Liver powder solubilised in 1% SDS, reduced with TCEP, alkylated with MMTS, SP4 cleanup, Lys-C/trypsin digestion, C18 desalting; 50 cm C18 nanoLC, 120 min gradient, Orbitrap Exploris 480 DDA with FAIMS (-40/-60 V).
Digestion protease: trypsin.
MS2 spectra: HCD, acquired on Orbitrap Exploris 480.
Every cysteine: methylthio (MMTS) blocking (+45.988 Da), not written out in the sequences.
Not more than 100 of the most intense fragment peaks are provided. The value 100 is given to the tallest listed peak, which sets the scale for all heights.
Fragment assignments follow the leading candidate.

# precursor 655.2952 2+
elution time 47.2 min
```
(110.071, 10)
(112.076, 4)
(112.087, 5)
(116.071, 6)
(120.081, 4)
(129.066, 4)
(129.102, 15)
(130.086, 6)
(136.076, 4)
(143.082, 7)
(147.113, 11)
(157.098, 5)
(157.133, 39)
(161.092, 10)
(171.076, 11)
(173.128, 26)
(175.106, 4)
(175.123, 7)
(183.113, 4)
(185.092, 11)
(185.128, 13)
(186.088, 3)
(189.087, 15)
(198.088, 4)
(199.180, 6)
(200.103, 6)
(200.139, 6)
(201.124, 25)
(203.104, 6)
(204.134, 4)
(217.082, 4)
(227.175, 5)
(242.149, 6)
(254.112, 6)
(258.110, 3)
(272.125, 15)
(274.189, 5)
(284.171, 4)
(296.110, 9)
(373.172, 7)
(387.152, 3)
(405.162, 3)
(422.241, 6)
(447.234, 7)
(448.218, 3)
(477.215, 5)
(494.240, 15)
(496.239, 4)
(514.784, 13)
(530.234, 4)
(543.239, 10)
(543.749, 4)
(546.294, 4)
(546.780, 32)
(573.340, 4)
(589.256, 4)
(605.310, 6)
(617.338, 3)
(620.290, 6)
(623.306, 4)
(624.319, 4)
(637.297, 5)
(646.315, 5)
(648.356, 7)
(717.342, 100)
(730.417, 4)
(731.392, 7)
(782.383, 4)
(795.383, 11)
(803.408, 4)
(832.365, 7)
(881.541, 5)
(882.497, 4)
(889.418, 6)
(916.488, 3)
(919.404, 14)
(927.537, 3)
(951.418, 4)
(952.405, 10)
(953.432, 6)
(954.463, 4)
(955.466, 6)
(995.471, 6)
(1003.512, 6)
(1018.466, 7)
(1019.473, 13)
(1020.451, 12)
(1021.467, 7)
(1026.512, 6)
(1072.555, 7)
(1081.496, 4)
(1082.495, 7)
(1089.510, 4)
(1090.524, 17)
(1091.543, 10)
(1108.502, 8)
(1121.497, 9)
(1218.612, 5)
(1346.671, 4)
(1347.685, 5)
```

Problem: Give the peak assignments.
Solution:
m/z 129.10: y1-H2O+
m/z 130.09: y1-NH3+
m/z 147.11: y1+
m/z 161.09: a2+
m/z 171.08: b2-H2O+
m/z 189.09: b2+
m/z 272.13: b3-H2O+
m/z 296.11: y2+
m/z 373.17: b4-H2O+
m/z 405.16: TTSD internal
m/z 422.24: PPNI internal
m/z 620.29: y5+
m/z 717.34: y6+
m/z 832.37: y7+
m/z 919.40: y8+
m/z 1020.45: y9+
m/z 1121.50: y10+

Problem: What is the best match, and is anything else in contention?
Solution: STTTSDPPNICK (very strong, 99%)
Probable co-eluting peptide: AIGSASEGAQSSLQEVYHK, charge 3, m/z 654.66; its peaks: b2+ 185.13, b3+ 242.15, y2+ 284.17, y3+ 447.23, y6+ 803.41, y7+ 916.49, y10+ 1218.61, y12+ 1346.67